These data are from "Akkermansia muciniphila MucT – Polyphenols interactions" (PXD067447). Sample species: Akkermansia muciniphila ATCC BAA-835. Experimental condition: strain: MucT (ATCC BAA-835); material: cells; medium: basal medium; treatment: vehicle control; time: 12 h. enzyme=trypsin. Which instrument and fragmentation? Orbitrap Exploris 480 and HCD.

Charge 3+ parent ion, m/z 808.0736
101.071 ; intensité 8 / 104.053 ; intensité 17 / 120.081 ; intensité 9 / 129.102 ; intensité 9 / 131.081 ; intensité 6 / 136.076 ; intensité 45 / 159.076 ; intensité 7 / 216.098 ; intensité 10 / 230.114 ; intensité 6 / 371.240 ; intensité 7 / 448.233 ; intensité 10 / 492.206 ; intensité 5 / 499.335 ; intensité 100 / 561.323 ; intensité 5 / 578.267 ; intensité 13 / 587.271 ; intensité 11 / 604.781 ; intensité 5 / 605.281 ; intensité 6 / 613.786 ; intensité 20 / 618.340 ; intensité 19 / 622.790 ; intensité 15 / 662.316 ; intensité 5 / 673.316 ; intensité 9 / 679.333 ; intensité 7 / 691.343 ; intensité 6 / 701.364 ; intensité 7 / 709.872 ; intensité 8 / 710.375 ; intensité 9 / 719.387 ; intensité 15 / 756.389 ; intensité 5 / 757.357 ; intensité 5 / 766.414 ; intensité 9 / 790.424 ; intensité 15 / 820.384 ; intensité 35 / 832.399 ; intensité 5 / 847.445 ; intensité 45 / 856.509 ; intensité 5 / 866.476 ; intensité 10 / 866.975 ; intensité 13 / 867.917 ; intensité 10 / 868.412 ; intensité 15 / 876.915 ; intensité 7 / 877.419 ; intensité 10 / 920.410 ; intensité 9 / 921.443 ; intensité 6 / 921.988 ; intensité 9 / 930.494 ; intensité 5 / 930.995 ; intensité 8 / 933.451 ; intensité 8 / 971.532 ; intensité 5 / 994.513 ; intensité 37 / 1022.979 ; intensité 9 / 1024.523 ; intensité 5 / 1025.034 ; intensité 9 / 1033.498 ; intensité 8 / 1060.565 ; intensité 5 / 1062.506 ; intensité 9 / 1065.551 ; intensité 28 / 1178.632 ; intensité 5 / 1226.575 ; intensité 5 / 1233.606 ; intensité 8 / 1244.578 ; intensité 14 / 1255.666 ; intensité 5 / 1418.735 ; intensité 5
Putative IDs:
1) TNADSPKQTETAIAFGATGIGLCR - probable, 90%
Monoisotopic mass: 2421.1958 Da; Bond coverage: 11 of 23; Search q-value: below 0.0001; Protein: Pyruvate, phosphate dikinase (Amuc_1974, B2UNS1); Position in protein: 578-601; Protein's organism: Akkermansia muciniphila; Precursor neutral mass: 2421.199 Da; Residues the ladder does not order: T1-N2, A3-T11, G21-R24
Peak labels: 101.071 is imm. Q | 120.081 is imm. F | 216.098 is b(2)+ | 230.114 is int(GAT) | 448.233 is y(4)+ | 561.323 is y(5)+ | 578.267 is b(11)-H2O++ | 587.271 is b(11)++ | 613.786 is b(12)-H2O++ | 618.340 is y(6)+ | 622.790 is b(12)++ | 679.333 is b(13)++ | 719.387 is y(7)+ | 790.424 is y(8)+ | 847.445 is y(9)+ | 994.513 is y(10)+ | 1065.551 is y(11)+ | 1178.632 is y(12)+ | 1226.575 is b(12)-H2O+ | 1244.578 is b(12)+